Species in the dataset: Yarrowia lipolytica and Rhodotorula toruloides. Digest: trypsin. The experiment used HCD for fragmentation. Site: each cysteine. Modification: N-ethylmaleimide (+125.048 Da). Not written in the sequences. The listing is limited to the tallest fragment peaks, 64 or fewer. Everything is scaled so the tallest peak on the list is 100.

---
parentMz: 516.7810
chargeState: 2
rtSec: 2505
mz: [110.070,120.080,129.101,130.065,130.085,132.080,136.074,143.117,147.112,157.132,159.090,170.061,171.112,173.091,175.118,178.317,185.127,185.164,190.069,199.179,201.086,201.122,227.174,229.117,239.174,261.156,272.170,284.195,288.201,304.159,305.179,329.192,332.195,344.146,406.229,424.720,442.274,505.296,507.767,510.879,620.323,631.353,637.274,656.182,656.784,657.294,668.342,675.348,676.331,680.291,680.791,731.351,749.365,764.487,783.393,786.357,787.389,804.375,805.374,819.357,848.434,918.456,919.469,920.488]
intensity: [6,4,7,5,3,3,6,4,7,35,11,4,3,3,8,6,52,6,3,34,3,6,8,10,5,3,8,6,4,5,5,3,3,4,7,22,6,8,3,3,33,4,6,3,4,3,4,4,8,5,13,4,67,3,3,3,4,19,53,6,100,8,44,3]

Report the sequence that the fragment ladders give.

At charge 2+, a precursor m/z of 516.7810 gives a neutral mass of 1031.547 Da.

y-ion ladder, read starting at the C-terminus, from H2O plus a proton (19.018):
y1 147.112: +128.094 = K
y3 305.179: +158.067 = a gap consistent with A + S, or G + T
y4 406.229: +101.050 = T
y5 505.296: +99.067 = V
y6 620.323: +115.027 = D
y7 749.365: +129.042 = E
y8 848.434: +99.069 = V
y9 919.469: +71.035 = A
How far from the last y ion to MH+? 113.09 = L/I

b series | from N-terminus | start H+ (1.007):
b2 185.127: +184.120 = a gap consistent with A + L/I
b3 284.195: +99.068 = V

What the steps support is LAVEDVT[gap 158.067]K; they leave the rest open. I and L are not distinguished.

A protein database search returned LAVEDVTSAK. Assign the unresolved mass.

Gap 158.067 -> SA (158.069)
The peptide's calculated mass is 1031.550 Da.

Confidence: near certain
Matched peaks: 848.434 -> y8, 749.365 -> y7, 185.127 -> b2, 919.469 -> y9, 157.132 -> a2, 620.323 -> y6, 424.720 -> y8^2+, 229.117 -> internal VE, 505.296 -> y5, 406.229 -> y4, 129.101 -> y1-H2O, 147.112 -> y1, 201.122 -> y2-NH3, 284.195 -> b3, 305.179 -> y3, 731.351 -> y7-H2O, 143.117 -> internal AV-CO, 344.146 -> internal VED, 130.085 -> y1-NH3, 171.112 -> internal AV